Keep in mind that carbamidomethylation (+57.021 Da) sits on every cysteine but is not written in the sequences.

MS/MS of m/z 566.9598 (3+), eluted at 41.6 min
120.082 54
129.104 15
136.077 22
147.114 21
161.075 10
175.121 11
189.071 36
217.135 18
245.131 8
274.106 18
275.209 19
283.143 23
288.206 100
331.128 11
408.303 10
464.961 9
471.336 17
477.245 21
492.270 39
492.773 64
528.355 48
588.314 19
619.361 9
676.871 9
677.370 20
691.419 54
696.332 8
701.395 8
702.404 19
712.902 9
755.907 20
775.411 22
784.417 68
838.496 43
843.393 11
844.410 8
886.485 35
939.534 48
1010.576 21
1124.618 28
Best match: MGSADLNATFYGPVKK
ID confidence: 0.99
Also possible: none found
Chemical formula: C76H119N19O23S
Calculated mass: 1697.8447 Da
Bond coverage: 13 of 15
From protein: Cullin-3 (CUL3, Q13618)
Location: 554-569
Organism: Homo sapiens
Observed mass: 1697.858 Da
Order taken from the database: S3-A4, P13-V14
Interpreted peaks:
120.082: imm(F)
129.104: y1-H2O
136.077: imm(Y)
147.114: y1
161.075: a2
189.071: b2
274.106: int(SAD)
275.209: y2
331.128: int(GSAD)
471.336: y4
528.355: y5
619.361: y11(2+)
676.871: y12(2+)
691.419: y6
755.907: y14(2+)
775.411: y15-H2O(2+)
784.417: y15(2+)
838.496: y7
939.534: y8
1010.576: y9
1124.618: y10

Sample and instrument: Organism(s): Homo sapiens. Fragmentation: HCD.